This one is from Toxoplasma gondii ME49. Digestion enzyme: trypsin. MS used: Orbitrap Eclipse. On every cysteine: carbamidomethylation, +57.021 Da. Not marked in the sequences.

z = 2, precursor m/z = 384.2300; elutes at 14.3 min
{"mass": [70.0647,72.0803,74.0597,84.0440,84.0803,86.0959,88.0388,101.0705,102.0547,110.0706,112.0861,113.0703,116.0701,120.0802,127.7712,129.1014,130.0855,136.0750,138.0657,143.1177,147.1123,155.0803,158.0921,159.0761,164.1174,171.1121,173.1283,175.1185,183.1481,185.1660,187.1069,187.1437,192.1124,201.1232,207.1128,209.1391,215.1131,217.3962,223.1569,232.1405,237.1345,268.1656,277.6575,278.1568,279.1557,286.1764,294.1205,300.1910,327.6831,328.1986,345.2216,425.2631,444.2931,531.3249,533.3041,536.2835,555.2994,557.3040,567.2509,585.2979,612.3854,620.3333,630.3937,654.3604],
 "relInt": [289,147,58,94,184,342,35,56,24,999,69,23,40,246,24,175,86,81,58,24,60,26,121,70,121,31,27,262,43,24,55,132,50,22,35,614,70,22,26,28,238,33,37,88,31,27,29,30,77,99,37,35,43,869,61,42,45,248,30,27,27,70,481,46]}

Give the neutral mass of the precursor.
The neutral mass is 766.445 Da, from (m/z − 1.00728) × 2.

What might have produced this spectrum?
HVSVIGR, probability 0.99

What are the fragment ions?
110.0706 H immonium
531.3249 y5
209.1391 a2
630.3937 y6
86.0959 L/I immonium
175.1185 y1
237.1345 b2
72.0803 V immonium
158.0921 y1-NH3
328.1986 y3-NH3
215.1131 y2-NH3
112.0861 R-NH3 immonium
187.1069 internal VS
444.2931 y4
345.2216 y3
268.1656 internal VSV-H2O
171.1121 internal IG
300.1910 internal SVI
232.1405 y2
286.1764 internal VSV
612.3854 y6-H2O
143.1177 internal IG-CO

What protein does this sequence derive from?
Pyridine nucleotide-disulfide oxidoreductase domain-containing protein (TGME49_261030, S8F4E0), residues 444 to 450.

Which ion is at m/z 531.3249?
The peak at m/z 531.3249 is the ion y5, which here means the last 5 residues (SVIGR), charge 1+.

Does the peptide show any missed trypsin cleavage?
Zero.

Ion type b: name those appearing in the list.
b2.